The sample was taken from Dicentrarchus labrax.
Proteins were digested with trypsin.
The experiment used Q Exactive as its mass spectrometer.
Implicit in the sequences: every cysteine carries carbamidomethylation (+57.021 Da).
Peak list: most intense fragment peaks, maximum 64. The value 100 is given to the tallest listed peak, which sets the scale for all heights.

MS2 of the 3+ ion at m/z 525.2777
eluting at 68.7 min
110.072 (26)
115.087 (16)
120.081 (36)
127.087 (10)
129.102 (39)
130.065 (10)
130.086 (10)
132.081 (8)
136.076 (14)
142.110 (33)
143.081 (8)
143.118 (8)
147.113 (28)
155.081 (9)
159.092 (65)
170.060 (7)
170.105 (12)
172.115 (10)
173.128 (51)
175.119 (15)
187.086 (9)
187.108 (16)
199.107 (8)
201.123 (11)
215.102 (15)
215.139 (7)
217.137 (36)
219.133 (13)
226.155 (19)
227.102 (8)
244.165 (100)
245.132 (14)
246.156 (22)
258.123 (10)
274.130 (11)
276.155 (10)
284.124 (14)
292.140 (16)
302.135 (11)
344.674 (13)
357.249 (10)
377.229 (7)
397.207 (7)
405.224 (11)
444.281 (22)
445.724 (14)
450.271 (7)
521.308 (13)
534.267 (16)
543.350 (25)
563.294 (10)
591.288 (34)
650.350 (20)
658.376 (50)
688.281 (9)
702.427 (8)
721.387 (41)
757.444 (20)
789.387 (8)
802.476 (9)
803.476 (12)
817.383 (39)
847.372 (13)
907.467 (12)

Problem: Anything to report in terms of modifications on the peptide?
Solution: No, there is none to report.

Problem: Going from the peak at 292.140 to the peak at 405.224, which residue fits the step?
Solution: Gap: 113.084 | Match: leucine or isoleucine (L/I) | Residue mass: 113.084

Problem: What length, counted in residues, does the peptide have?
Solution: Residue count: 15.

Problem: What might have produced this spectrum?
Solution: GPHIEGPEVDVSLPK (prob. 99%)

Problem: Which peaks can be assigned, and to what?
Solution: 110.072: imm. H, 127.087: a2, 129.102: y1-H2O, 130.086: y1-NH3, 147.113: y1, 155.081: b2, 226.155: y2-H2O, 244.165: y2, 274.130: b3-H2O, 284.124: int. EGP, 292.140: b3, 302.135: int. DVS, 344.674: b7++, 357.249: y3, 377.229: a4, 397.207: int. IEGP, 405.224: b4, 444.281: y4, 534.267: b5, 543.350: y5, 563.294: a6, 591.288: b6, 658.376: y6, 757.444: y7, 789.387: a8, 817.383: b8

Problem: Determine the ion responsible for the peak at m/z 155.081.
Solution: m/z: 155.081 | Ion: b2 | Description: the first 2 residues (GP), charge 1+

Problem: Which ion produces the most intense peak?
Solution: Assignment for m/z 244.165: y2, i.e. the last 2 residues (PK), charge 1+.